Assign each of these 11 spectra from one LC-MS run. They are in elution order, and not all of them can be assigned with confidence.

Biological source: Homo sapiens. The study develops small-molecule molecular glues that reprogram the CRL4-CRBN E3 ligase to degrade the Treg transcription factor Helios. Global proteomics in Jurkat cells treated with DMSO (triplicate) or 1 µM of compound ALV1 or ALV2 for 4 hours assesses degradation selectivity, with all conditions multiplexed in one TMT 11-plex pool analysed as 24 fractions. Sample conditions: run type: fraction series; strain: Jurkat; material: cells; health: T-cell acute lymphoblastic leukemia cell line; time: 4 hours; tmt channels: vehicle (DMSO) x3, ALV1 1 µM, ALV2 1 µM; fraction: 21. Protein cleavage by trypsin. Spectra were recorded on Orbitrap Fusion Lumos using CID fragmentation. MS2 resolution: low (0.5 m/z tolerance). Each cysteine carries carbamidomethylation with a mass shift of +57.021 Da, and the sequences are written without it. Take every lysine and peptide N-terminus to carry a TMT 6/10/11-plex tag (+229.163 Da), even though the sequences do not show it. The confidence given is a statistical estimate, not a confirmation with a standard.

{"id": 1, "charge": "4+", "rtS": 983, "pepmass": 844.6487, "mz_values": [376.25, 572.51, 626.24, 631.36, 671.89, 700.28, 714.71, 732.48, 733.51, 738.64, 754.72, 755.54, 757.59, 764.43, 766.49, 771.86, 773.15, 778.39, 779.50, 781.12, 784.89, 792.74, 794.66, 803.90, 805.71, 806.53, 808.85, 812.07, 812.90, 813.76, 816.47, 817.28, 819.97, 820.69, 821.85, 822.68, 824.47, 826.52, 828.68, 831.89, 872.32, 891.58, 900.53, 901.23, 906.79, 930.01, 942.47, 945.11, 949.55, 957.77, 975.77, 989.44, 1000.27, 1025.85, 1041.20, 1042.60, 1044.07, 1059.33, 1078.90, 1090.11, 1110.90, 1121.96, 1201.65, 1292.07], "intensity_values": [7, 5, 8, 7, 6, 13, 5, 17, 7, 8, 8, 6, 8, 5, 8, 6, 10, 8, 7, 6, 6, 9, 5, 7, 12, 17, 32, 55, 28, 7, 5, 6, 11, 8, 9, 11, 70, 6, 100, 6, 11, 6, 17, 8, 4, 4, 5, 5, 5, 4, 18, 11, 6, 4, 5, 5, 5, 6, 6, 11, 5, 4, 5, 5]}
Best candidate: none found

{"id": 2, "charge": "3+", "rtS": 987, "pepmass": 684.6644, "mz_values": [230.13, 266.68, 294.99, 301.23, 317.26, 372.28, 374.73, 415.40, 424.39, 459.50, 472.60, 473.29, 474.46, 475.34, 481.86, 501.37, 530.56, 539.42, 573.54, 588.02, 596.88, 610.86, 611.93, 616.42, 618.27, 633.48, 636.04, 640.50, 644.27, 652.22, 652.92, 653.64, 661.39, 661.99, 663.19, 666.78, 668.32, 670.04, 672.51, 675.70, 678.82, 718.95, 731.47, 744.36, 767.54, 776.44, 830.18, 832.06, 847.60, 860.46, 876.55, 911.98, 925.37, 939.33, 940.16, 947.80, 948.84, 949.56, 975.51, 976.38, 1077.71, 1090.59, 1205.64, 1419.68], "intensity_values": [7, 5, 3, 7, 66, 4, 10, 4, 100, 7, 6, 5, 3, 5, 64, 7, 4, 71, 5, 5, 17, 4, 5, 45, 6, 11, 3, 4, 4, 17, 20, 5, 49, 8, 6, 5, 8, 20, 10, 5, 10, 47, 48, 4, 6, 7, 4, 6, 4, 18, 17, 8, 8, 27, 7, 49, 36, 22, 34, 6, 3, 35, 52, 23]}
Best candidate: none found

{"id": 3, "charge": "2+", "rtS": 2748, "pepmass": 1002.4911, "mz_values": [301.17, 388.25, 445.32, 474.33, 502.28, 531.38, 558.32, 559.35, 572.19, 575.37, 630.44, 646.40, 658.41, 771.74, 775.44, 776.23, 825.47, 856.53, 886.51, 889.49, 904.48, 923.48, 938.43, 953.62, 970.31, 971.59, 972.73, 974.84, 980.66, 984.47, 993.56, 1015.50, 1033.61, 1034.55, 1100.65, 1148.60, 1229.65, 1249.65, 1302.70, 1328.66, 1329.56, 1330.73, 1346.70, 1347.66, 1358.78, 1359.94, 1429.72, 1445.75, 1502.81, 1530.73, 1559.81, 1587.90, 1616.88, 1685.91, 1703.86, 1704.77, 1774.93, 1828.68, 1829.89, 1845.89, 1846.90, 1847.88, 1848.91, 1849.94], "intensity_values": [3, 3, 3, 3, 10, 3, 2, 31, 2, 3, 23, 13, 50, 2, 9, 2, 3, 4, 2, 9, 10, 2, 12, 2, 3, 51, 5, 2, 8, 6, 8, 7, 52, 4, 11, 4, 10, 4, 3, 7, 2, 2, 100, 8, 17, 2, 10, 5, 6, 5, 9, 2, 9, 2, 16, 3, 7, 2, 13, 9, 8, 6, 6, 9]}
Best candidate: unassigned

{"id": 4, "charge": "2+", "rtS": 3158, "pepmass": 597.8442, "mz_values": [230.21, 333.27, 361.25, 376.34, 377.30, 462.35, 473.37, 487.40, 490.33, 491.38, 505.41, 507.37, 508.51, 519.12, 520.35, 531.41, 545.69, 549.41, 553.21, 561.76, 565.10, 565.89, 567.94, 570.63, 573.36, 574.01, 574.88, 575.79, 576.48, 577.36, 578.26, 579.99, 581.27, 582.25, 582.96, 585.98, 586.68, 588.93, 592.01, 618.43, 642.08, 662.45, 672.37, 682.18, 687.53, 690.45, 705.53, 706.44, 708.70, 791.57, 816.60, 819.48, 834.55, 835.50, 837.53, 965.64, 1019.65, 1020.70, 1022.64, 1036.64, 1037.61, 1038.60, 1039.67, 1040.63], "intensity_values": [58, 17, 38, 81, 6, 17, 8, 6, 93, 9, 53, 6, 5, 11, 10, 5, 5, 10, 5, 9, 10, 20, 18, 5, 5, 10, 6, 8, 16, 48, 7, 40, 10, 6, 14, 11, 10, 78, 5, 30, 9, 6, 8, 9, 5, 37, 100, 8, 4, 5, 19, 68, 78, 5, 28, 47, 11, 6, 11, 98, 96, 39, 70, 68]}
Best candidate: RSLFTEGR (0.45)
Peak labels: 588.93 is precursor-H2O(2+); 834.55 is b5; 361.25 is y3; 816.60 is b5-H2O; 462.35 is y4; 586.68 is b3; 473.37 is b2; 791.57 is y7-H2O; 835.50 is b5 13C

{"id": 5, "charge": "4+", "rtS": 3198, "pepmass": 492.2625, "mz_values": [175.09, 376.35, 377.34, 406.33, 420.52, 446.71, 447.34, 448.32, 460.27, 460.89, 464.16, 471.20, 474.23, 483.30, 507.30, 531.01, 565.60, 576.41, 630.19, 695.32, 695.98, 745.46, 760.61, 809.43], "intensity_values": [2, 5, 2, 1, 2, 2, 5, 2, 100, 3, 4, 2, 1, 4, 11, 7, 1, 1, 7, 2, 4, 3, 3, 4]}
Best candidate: no confident match

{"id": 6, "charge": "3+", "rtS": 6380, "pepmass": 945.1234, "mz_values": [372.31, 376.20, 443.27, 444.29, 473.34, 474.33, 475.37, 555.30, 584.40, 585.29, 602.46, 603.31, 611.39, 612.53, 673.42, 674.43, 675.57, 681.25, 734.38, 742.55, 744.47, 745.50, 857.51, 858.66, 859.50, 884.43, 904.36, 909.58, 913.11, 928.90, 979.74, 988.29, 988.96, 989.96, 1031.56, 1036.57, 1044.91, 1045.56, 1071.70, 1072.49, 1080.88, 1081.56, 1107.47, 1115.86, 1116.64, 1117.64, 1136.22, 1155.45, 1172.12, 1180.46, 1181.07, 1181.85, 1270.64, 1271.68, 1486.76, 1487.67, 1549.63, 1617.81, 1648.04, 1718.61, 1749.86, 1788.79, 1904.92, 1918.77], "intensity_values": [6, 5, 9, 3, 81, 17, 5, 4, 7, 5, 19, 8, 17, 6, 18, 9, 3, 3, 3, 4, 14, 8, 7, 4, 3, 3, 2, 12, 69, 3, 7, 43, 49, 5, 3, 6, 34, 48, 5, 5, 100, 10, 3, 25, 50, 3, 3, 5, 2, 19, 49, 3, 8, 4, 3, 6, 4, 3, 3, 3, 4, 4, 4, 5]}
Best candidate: no confident match

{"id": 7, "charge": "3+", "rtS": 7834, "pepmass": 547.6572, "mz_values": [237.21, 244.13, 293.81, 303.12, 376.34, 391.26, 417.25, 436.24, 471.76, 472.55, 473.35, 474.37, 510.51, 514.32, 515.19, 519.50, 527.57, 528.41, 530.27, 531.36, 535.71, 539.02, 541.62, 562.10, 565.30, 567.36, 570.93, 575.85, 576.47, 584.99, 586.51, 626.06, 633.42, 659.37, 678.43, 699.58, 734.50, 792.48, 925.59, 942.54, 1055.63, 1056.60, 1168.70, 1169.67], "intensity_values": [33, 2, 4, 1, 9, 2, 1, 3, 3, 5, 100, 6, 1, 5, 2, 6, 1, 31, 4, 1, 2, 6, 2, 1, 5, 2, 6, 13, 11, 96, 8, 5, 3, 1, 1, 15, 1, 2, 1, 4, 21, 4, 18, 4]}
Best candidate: not identified

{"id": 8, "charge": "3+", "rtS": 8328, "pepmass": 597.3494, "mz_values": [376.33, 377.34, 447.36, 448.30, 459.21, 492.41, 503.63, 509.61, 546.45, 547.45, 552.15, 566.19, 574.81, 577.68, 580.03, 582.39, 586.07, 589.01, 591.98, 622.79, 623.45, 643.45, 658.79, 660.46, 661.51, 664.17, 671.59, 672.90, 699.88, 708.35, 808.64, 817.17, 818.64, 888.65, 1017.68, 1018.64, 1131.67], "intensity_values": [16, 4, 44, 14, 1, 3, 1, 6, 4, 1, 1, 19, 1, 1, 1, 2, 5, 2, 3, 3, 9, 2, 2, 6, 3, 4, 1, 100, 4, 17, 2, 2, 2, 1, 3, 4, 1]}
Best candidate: DTLLSEEINVAK (0.98)
Protein match: Helicase POLQ-like (HELQ, Q8TDG4)
Peak labels: 447.36 is y2; 566.19 is b8(2+); 708.35 is b11(2+); 376.33 is y1; 448.30 is y2 13C; 660.46 is y4; 509.61 is b7(2+); 377.34 is y1 13C; 546.45 is y3; 661.51 is y4 13C; 622.79 is b9(2+); 1017.68 is b7; 547.45 is y3 13C

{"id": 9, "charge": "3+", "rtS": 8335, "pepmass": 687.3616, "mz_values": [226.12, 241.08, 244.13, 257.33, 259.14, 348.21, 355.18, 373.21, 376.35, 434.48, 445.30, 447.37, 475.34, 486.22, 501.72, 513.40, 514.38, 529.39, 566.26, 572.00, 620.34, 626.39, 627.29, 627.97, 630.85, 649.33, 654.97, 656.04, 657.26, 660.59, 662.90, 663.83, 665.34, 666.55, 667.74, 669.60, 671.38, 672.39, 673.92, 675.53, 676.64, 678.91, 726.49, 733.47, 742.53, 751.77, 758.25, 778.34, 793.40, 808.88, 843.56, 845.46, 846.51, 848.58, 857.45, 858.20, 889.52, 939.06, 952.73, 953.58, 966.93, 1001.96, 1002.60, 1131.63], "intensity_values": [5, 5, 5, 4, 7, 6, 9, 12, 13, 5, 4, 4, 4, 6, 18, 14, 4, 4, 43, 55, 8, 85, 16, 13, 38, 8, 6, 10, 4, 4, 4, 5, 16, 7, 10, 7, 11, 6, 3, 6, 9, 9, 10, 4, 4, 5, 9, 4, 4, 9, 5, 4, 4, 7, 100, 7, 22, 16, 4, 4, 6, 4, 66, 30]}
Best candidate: unidentified

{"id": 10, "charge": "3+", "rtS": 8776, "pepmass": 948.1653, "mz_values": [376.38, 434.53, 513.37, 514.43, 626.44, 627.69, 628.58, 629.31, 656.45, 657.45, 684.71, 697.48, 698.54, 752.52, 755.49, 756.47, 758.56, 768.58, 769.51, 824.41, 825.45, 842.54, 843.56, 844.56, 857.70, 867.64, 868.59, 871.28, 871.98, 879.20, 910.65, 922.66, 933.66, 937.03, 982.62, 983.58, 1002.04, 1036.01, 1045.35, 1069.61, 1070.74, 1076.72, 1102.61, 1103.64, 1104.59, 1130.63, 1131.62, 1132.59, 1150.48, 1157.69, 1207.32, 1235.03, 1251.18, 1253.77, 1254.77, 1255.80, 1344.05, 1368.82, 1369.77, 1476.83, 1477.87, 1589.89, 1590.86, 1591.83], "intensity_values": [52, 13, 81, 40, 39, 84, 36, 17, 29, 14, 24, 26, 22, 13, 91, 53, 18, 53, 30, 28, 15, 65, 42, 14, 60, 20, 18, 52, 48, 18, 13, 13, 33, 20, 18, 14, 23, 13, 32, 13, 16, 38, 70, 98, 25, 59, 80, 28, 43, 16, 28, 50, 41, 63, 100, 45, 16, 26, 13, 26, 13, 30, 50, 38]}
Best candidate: not identified

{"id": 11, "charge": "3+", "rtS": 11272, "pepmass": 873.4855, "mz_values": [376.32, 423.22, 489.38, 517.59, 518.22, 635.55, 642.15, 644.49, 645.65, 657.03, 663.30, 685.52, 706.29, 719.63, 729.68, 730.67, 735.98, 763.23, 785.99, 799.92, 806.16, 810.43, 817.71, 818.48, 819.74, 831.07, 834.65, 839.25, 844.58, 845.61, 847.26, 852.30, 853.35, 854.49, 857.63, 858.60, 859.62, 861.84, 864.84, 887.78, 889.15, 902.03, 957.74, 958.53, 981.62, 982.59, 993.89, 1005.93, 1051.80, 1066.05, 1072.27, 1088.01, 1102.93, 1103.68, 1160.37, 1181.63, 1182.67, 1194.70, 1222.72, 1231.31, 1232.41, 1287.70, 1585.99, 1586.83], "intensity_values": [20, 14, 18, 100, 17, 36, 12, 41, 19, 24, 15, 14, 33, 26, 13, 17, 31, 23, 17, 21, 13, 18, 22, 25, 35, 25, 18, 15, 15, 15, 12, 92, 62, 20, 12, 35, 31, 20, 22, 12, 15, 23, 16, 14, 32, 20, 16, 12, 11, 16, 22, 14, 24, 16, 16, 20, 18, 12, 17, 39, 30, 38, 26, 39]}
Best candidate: SFKPDFGAESIYGGFLLGVR (0.45)
Peak labels: 517.59 is b5(2+); 819.74 is b11(2+); 981.62 is y9; 1585.99 is y15; 818.48 is y8; 763.23 is b10(2+); 982.59 is y9 13C; 1181.63 is y11; 1182.67 is y11 13C; 1222.72 is b19(2+); 1088.01 is b16(2+)